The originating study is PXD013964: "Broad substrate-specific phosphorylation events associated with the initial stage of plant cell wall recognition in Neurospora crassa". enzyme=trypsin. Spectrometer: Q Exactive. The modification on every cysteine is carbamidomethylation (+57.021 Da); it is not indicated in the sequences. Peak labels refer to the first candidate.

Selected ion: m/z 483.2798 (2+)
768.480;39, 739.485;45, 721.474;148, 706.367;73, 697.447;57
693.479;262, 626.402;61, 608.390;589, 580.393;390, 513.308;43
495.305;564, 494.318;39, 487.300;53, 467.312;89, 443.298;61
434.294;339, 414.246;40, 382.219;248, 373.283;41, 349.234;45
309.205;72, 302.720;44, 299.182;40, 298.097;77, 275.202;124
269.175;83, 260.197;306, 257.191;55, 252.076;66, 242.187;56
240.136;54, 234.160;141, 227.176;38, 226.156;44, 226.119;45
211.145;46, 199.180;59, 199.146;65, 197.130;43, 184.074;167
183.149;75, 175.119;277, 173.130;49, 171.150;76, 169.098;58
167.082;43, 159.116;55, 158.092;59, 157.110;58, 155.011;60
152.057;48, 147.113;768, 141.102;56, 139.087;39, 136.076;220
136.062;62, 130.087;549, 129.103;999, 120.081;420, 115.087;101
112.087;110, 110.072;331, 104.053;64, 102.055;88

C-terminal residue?
Lysine (K)

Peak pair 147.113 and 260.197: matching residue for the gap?
Observed 113.084, residue mass 113.084, matched to leucine or isoleucine (L/I).

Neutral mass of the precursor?
That works out to 964.545 Da: (m/z − 1.00728) × 2.

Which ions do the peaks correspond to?
147.11 is y1; 260.20 is y2; 373.28 is y3; 299.18 is b3; 706.37 is b6; 129.10 is y1-H2O; 130.09 is y1-NH3; 242.19 is y2-H2O; 382.22 is b4-H3PO4; 495.31 is b5-H3PO4; 608.39 is b6-H3PO4; 721.47 is b7-H3PO4; 434.29 is prec-H3PO4^2; 112.09 is R-NH3 immonium

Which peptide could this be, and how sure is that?
RAAT(ph)ILLK (confidence 0.99)

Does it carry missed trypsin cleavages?
missed=1; after R1.